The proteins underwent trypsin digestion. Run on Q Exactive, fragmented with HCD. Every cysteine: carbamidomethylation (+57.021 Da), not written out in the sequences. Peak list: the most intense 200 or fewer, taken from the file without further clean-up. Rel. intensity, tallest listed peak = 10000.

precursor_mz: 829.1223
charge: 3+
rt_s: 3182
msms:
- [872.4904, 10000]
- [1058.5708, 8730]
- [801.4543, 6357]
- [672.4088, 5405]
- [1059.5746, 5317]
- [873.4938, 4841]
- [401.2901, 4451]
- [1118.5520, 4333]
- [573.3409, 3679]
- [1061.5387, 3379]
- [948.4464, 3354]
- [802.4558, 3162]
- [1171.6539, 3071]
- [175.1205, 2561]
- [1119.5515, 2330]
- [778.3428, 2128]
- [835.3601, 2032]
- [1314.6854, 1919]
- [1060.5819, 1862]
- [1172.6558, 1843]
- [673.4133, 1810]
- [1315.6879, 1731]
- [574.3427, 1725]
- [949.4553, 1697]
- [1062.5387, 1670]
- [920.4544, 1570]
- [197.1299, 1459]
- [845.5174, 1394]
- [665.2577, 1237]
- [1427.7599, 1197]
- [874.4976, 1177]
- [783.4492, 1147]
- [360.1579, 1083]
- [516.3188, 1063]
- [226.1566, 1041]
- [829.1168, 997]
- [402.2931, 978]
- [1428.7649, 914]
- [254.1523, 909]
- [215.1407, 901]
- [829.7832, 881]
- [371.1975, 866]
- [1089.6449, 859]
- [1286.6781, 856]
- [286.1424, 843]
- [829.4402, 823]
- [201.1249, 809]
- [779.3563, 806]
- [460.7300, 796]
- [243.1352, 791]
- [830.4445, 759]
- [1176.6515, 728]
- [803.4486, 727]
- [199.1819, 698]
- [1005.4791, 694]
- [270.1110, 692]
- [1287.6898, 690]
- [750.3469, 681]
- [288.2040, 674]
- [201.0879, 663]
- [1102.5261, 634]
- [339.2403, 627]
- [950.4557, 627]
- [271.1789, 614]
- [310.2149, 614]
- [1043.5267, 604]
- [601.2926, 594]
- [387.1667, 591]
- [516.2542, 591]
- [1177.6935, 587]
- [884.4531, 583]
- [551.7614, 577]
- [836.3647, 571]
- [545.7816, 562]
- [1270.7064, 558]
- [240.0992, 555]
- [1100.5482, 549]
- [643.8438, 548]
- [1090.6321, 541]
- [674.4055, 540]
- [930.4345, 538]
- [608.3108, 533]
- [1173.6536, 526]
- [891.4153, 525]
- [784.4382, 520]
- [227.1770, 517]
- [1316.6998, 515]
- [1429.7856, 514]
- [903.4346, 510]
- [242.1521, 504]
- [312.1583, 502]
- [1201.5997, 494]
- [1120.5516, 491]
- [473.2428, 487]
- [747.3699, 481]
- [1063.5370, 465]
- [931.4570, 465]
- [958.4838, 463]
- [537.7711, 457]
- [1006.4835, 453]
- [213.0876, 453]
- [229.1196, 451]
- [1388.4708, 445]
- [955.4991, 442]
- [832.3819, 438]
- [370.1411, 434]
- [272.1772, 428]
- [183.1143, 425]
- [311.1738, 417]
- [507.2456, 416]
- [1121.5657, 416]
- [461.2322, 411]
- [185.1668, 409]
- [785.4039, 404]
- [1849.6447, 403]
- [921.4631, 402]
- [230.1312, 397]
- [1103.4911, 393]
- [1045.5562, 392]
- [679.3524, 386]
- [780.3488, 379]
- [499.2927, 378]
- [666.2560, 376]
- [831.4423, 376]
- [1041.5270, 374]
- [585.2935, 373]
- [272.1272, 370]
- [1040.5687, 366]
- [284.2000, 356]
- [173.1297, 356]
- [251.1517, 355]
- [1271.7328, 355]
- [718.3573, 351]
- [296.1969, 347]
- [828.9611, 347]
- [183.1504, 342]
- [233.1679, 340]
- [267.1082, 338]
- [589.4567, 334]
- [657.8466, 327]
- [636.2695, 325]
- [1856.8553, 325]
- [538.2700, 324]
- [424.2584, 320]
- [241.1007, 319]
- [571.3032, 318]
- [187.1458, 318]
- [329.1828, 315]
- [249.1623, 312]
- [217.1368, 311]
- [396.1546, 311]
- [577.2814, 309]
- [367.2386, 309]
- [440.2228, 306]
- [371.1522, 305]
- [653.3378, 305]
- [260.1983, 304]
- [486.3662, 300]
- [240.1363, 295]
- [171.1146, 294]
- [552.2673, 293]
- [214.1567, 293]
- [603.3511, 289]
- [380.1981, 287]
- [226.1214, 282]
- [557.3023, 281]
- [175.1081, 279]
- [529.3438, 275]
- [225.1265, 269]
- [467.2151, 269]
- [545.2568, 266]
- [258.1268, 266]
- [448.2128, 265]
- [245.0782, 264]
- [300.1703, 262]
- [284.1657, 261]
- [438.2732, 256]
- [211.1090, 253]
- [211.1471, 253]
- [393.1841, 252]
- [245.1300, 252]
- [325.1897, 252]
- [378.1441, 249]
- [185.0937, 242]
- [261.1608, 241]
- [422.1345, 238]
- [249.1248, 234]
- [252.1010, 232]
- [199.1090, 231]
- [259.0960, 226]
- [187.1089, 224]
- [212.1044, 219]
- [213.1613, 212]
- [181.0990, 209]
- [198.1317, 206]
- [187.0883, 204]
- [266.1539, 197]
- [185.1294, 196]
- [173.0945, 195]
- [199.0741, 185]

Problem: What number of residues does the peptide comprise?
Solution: Number of residues: 23.

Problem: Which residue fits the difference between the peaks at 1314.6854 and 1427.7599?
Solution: They sit 113.0745 apart, and that matches leucine or isoleucine (L/I) (residue mass 113.0841).

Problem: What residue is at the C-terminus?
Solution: R = arginine.

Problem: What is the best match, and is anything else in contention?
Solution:
1) GPDEEHLGILGPVIWAEVGDIIR	firm

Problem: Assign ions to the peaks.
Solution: 175.1205 (y1 +R), 288.2040 (y2 +I), 401.2901 (y3 +I), 516.3188 (y4 +D), 573.3409 (y5 +G), 672.4088 (y6 +V), 801.4543 (y7 +E), 872.4904 (y8 +A), 1058.5708 (y9 +W), 1171.6539 (y10 +I), 270.1110 (b3 +GPD), 665.2577 (b6 +EEH), 778.3428 (b7 +L), 835.3601 (b8 +G), 948.4464 (b9 +I), 1061.5387 (b10 +L), 1118.5520 (b11 +G), 608.3108 (b12(2+) +P), 1314.6854 (b13 +V), 657.8466 (b13(2+)), 1427.7599 (b14 +I), 271.1789 (y2-17), 499.2927 (y4-17), 783.4492 (y7-18), 1040.5687 (y9-18), 252.1010 (b3-18), 930.4345 (b9-18), 1043.5267 (b10-18), 1100.5482 (b11-18), 750.3469 (a7), 920.4544 (a9), 1286.6781 (a13), 829.1168 (precursor(3+)), 171.1146 (internal LG), 173.0945 (internal AE-28), 185.0937 (internal PD-28), 185.1668 (internal VI-28), 197.1299 (internal PV), 199.1819 (internal IL-28), 201.0879 (internal AE), 201.1249 (internal EV-28), 211.1090 (internal EV-18), 213.0876 (internal PD), 213.1613 (internal VI), 227.1770 (internal IL), 229.1196 (internal EV), 230.1312 (internal WA-28), 245.0782 (internal DE), 251.1517 (internal HL), 254.1523 (internal GPV), 258.1268 (internal WA), 259.0960 (internal EE), 272.1272 (internal VGD), 272.1772 (internal IW-28), 284.2000 (internal LGI), 286.1424 (internal EVG), 300.1703 (internal IW), 310.2149 (internal PVI), 367.2386 (internal LGPV), 378.1441 (internal EEH-18), 380.1981 (internal EHL), 387.1667 (internal WAE), 396.1546 (internal EEH), 198.1317 (internal PV 13C), 402.2931 (y3 13C), 574.3427 (y5 13C), 666.2560 (b6 13C), 673.4133 (y6 13C), 802.4558 (y7 13C), 836.3647 (b8 13C), 873.4938 (y8 13C), 874.4976 (y8 13C2), 921.4631 (a9 13C), 949.4553 (b9 13C), 950.4557 (b9 13C2), 1059.5746 (y9 13C), 1060.5819 (y9 13C2), 1062.5387 (b10 13C), 1063.5370 (b10 13C2), 1119.5515 (b11 13C), 1120.5516 (b11 13C2), 1172.6558 (y10 13C), 1173.6536 (y10 13C2), 1287.6898 (a13 13C), 1315.6879 (b13 13C), 1316.6998 (b13 13C2), 1428.7649 (b14 13C)

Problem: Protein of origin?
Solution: Ceruloplasmin (Cp, P13635, Rattus norvegicus), residues 439 to 461.